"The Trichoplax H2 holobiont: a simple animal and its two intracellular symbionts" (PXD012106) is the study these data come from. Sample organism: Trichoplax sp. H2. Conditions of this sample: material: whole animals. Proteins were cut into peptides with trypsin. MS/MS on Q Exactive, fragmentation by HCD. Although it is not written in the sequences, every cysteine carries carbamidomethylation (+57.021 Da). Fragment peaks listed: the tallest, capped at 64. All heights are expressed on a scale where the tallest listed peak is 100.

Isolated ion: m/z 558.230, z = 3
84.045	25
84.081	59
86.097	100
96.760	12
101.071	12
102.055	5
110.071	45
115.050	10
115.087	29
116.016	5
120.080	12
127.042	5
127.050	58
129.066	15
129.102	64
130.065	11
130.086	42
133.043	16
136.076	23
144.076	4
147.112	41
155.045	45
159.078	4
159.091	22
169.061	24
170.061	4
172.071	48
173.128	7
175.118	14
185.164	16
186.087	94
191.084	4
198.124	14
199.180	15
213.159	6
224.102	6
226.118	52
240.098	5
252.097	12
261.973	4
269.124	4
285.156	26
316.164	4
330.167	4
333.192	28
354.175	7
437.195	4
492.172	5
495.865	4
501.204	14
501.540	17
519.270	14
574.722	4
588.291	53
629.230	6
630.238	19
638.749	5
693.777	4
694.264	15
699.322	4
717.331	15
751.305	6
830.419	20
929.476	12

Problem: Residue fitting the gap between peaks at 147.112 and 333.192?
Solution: It works out to 186.080, which fits tryptophan (W) (residue mass 186.079).

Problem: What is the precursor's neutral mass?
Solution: 1671.668 Da, obtained as 3 × (m/z − 1.00728).

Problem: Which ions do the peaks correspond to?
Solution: {"y1 +K": 147.112, "y2 +W": 333.192, "y3 +W": 519.270, "y6²⁺ +CGH": 437.195, "y8²⁺ +CD": 574.722, "y9²⁺ +Q": 638.749, "y11²⁺ +PQ": 751.305, "y11³⁺": 501.204, "b2 +GN": 172.071, "b3 +P": 269.124, "y1-H2O": 129.102, "y1-NH3": 130.086, "y2-NH3": 316.164, "y9-NH3²⁺": 630.238, "y10-H2O²⁺": 693.777, "y10-NH3²⁺": 694.264, "b2-NH3": 155.045, "b3-NH3": 252.097, "a2": 144.076, "PQQ internal": 354.175, "PQQCD internal": 629.230, "imm(Q-NH3)": 84.045, "imm(K-NH3)": 84.081, "imm(Q)": 101.071, "imm(H)": 110.071, "imm(C(cam))": 133.043, "imm(W)": 159.091, "y11³⁺ M+1": 501.540}

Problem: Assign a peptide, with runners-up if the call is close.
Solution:
  GNPQQCDCGHWWK (99%)
Likely co-fragmented peptide: GQVIEPGCVR [z=2] - y1 175.118, b2 186.087, b3 285.156, y5 588.291, y6 717.331, y7 830.419